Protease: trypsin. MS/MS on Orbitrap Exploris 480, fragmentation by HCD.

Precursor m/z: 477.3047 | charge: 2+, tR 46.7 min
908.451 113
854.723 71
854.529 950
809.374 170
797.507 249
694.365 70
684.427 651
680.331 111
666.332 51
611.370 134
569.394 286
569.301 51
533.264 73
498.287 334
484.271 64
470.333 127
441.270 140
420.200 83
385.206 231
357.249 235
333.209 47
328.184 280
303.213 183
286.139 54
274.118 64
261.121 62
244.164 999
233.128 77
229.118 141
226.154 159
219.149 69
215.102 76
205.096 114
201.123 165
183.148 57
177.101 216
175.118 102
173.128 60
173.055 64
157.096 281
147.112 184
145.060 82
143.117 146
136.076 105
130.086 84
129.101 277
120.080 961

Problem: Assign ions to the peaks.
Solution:
y(1)	147.112
y(2)	244.164
y(3)	357.249
y(4)	470.333
y(5)	569.394
y(6)	684.427
y(7)	797.507
y(8)	854.529
b(2)	157.096
b(4)	385.206
b(5)	484.271
y(1)-NH3	130.086
y(2)-H2O	226.154
a(2)	129.101
int(ID-CO)	201.123
int(DV)	215.102
int(ID)	229.118
int(GID)	286.139
int(IDV)	328.184
int(IDVI)	441.270

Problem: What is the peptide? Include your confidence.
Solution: VGIDVILPK
ID confidence: 0.99